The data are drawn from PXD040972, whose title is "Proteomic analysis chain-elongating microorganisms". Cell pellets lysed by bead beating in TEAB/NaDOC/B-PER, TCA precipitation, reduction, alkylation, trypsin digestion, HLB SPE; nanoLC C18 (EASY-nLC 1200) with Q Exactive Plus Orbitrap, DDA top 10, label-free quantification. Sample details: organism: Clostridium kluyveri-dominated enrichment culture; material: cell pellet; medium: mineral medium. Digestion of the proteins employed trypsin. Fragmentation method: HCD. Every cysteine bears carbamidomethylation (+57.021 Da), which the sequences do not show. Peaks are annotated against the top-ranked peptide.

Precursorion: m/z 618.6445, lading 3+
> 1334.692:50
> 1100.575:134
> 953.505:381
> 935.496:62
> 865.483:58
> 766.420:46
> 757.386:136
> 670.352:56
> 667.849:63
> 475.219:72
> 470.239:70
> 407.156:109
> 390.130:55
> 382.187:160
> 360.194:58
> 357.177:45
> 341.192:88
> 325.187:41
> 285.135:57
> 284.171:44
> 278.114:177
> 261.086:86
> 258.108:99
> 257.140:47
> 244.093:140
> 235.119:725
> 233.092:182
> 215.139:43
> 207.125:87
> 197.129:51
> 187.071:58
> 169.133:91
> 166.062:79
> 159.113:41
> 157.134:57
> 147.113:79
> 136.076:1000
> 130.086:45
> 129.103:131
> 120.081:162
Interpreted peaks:
| m/z | ion |
|---|---|
| 147.11 | y1 +K |
| 284.17 | y2 +H |
| 341.19 | y3 +G |
| 470.24 | y4 +E |
| 670.35 | y6 +TV |
| 757.39 | y7 +S |
| 953.51 | y9 +PV |
| 1100.58 | y10 +F |
| 1334.69 | y12 +PH |
| 667.85 | y12^2 |
| 278.11 | b2 +YN |
| 407.16 | b3 +E |
| 129.10 | y1-H2O |
| 130.09 | y1-NH3 |
| 935.50 | y9-H2O |
| 261.09 | b2-NH3 |
| 390.13 | b3-NH3 |
| 169.13 | internal PV-CO |
| 187.07 | internal EG |
| 197.13 | internal PV |
| 207.13 | internal PH-CO |
| 235.12 | internal PH |
| 244.09 | internal NE |
| 257.14 | internal HF-CO |
| 285.14 | internal HF |
| 357.18 | internal NEI |
| 382.19 | internal PHF |
| 120.08 | immonium F |
| 136.08 | immonium Y |
Peptide call: YNEIPHFPVSTVEGHK
P(correct): 99%
Lower-ranked matches: -
Mods: none
Calculated mass: 1852.9108 Da
Precursor error: +0.5 ppm
Intensity explained: 85%
Backbone bonds with an ion: 11 of 15
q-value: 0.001
Residues whose order the peaks leave open: Y1-N2, P5-H6, P8-V9, T11-V12